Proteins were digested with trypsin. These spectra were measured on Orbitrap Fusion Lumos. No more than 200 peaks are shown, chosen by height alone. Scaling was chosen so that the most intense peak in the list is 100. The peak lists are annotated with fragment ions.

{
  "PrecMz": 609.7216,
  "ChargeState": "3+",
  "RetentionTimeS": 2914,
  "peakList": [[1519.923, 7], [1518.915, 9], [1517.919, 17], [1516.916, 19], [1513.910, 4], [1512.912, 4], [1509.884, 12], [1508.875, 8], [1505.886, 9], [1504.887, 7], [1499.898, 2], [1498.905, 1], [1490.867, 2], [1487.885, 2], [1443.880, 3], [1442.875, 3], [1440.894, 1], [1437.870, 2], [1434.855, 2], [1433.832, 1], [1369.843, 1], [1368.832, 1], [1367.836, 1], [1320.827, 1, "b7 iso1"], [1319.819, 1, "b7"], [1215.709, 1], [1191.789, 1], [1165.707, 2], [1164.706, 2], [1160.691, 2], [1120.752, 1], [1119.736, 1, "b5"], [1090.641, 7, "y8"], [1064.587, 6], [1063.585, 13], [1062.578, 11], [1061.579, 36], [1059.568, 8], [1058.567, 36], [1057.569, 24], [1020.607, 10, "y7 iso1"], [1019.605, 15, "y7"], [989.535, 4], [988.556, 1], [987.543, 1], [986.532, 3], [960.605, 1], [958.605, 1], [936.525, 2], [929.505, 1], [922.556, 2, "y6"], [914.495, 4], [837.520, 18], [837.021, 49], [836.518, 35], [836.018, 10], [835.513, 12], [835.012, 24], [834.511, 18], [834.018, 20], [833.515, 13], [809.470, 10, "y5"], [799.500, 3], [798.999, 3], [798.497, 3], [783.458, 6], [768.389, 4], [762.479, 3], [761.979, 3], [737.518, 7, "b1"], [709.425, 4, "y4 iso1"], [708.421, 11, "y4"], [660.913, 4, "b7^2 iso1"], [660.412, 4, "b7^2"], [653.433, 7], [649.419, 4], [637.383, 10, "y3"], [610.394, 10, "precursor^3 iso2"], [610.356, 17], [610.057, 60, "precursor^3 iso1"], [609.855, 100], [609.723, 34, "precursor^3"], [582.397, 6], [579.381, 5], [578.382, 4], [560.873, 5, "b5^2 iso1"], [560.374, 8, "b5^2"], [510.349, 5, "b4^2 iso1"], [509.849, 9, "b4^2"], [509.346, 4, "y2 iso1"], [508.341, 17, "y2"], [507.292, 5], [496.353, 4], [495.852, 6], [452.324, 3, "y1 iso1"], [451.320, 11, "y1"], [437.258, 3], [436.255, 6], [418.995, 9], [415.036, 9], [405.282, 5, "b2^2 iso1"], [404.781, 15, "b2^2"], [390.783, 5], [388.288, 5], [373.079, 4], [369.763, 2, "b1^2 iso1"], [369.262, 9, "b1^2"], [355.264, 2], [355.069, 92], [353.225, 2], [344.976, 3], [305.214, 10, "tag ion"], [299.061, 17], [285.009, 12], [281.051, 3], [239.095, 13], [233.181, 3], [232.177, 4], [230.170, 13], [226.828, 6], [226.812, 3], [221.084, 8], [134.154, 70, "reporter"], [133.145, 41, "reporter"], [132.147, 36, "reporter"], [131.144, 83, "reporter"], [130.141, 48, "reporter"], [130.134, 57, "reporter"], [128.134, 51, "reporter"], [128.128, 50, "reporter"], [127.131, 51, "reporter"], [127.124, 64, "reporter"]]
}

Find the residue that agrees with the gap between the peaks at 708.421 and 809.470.
Observed 101.049, residue mass 101.048, matched to threonine (T).

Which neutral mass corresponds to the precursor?
Computed: 1826.143 Da. Method: (m/z − 1.00728) × 3.

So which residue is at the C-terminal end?
Lysine, written K.

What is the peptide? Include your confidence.
(tmtpro)-K(tmtpro)APLTAEGK(tmtpro) (prob. 99%)